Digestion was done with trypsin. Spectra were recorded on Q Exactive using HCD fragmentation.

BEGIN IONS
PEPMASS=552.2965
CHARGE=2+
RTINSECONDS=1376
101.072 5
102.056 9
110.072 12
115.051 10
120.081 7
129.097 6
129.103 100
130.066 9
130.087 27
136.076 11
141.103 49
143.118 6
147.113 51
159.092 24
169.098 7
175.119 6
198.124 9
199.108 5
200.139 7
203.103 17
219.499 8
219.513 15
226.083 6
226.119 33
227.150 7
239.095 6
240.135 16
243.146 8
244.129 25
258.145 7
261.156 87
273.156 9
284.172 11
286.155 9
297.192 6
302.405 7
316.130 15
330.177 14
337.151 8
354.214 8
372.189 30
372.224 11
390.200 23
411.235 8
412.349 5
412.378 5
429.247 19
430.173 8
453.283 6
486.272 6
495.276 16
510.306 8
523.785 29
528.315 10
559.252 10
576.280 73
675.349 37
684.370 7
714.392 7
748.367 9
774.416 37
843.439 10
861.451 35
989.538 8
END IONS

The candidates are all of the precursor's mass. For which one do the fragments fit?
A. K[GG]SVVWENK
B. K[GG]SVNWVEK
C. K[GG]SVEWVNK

K[GG]SVVWENK, candidate A. Matched ions (b and y): 12 for A, 6 for B and 8 for C.

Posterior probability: 99%
Assignments: 102.056 (immonium E) | 129.103 (y1-H2O) | 130.087 (y1-NH3) | 147.113 (y1) | 159.092 (immonium W) | 243.146 (y2-H2O) | 244.129 (y2-NH3) | 261.156 (y2) | 286.155 (internal VW) | 316.130 (internal WE) | 330.177 (b2) | 372.189 (y3-H2O) | 390.200 (y3) | 411.235 (b3-H2O) | 429.247 (b3) | 430.173 (internal WEN) | 510.306 (b4-H2O) | 528.315 (b4) | 559.252 (y4-NH3) | 576.280 (y4) | 675.349 (y5) | 714.392 (b5) | 774.416 (y6) | 843.439 (b6) | 861.451 (y7)